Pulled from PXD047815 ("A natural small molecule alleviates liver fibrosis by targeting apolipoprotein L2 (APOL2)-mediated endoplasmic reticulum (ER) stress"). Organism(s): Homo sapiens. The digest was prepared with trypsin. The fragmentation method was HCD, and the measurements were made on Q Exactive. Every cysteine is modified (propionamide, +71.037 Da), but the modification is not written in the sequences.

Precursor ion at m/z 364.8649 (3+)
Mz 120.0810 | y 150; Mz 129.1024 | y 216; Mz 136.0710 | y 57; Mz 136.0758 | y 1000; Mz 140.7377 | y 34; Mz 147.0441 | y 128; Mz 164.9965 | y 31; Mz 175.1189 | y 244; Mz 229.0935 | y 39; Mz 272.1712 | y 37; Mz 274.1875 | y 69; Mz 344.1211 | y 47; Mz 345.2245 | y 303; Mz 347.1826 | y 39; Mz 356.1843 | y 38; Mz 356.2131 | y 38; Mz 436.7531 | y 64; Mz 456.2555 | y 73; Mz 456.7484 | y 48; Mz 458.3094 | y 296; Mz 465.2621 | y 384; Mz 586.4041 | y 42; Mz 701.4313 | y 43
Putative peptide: YGGNDKIAVR
Estimated confidence: almost certain
Modifications: none
Chemical formula: C47H77N15O15
Error: +0.5 ppm
Explained intensity: 78%
Bond coverage: 8 of 9
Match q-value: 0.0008
Protein: Intracellular hyaluronan-binding protein 4 (HABP4, Q5JVS0)
Location: 219-228
Order taken from the database: G3-N4
Fragment matches:
Mz 120.0810 | y 150 | ion ?; Mz 129.1024 | y 216 | ion ?; Mz 136.0710 | y 57 | ion ?; Mz 136.0758 | y 1000 | ion Imm-Y; Mz 140.7377 | y 34 | ion ?; Mz 147.0441 | y 128 | ion ?; Mz 164.9965 | y 31 | ion ?; Mz 175.1189 | y 244 | ion y1; Mz 229.0935 | y 39 | ion internal-GGN; Mz 272.1712 | y 37 | ion ?; Mz 274.1875 | y 69 | ion y2; Mz 344.1211 | y 47 | ion internal-GGND; Mz 345.2245 | y 303 | ion y3; Mz 347.1826 | y 39 | ion ?; Mz 356.1843 | y 38 | ion ?; Mz 356.2131 | y 38 | ion ?; Mz 436.7531 | y 64 | ion y8^2; Mz 456.2555 | y 73 | ion y9-H2O^2; Mz 456.7484 | y 48 | ion y9-NH3^2; Mz 458.3094 | y 296 | ion y4; Mz 465.2621 | y 384 | ion y9^2; Mz 586.4041 | y 42 | ion y5; Mz 701.4313 | y 43 | ion y6